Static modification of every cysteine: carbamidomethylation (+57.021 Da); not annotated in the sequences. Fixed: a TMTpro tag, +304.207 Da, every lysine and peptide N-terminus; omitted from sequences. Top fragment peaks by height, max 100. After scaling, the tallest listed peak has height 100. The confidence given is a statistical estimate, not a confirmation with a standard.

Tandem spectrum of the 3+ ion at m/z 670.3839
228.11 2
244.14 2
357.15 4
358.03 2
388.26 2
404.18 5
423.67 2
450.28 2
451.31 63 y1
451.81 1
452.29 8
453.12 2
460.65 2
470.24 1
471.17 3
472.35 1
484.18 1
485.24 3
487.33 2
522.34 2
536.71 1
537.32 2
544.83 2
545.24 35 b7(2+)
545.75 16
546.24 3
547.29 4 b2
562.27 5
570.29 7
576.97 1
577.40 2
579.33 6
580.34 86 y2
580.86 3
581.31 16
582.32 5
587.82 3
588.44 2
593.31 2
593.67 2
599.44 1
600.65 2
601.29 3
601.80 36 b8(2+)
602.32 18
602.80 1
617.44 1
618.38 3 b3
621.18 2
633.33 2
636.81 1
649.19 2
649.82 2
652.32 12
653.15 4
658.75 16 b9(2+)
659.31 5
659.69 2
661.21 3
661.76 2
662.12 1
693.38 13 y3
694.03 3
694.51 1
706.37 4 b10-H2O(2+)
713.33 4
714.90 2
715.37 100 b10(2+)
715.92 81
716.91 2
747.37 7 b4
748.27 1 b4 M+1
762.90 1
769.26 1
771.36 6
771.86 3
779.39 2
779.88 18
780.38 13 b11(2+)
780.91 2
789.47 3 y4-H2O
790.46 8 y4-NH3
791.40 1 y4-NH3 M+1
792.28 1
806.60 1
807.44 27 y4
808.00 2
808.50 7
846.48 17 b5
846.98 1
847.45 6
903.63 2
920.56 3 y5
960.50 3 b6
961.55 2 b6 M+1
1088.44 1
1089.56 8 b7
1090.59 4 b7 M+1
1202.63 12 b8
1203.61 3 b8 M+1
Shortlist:
- EIAEVNEINLEK | 99%
PTMs: only the fixed ones; Share of listed intensity explained: 58%; Bonds covered: 10 of 11; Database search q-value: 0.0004; Protein: Kinetochore-associated protein 1 (KNTC1, P50748); Species: Homo sapiens; Measured neutral mass: 2008.130 Da

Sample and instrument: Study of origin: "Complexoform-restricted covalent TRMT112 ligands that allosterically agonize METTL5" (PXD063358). Taxon: Homo sapiens. Sample details: strain: Ramos; material: cells; extract: streptavidin enrichment of probe-labelled proteins (protein-directed ABPP); method: TMT multiplex, MS3, Orbitrap; multiplexed conditions: DMSO or competitors FWG-1A, FWG-1B, FWG-2A, FWG-2B (50 µM, 3 h) followed by alkyne probes FWG-3A, FWG-3B, FWG-4A, FWG-4B (10 µM, 1 h); fraction: 05. Digestion was done with trypsin. Tandem mass spectra were obtained by CID. Low-resolution MS/MS; allow 0.5 m/z on fragment masses.